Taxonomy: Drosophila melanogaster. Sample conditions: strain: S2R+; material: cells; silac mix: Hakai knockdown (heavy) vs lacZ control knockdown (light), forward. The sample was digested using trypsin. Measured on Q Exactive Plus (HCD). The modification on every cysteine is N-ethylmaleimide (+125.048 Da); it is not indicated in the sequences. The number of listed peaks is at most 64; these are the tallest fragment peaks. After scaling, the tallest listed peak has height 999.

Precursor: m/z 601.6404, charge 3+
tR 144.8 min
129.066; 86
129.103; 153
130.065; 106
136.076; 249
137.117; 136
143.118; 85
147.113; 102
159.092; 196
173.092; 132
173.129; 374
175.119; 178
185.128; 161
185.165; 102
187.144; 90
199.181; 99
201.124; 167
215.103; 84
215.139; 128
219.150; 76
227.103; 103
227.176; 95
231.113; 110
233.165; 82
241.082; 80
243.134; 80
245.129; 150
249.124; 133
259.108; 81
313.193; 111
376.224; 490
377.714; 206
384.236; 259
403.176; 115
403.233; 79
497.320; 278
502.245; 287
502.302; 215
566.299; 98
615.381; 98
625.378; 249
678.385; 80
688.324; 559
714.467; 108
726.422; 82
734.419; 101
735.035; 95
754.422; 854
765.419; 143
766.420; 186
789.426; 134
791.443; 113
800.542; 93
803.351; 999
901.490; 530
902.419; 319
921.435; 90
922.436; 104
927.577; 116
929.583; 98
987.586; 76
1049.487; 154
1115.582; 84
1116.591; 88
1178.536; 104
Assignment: RVQLQEFVDWVCR
Confidence: 99%
Competing matches: none found
Modified residues: only the fixed ones
Mass error: +3.3 ppm
Share of listed intensity explained: 50%
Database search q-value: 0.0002
Protein: Sorting nexin (SH3PX1, Q9NCC3)
Taxon: Drosophila melanogaster
Stretches of unproven order: R1-Q3
Explained peaks:
m/z 803.351: y5
m/z 754.422: b6
m/z 688.324: y4
m/z 901.490: b7
m/z 902.419: y6
m/z 502.245: y3
m/z 497.320: b4
m/z 384.236: b3
m/z 625.378: b5
m/z 377.714: b6^2+
m/z 159.092: immonium W
m/z 175.119: y1
m/z 1049.487: y7
m/z 403.176: y2
m/z 313.193: b5^2+
m/z 1178.536: y8
m/z 1116.591: b9 iso1
m/z 1115.582: b9
m/z 215.103: internal-VD
m/z 726.422: a6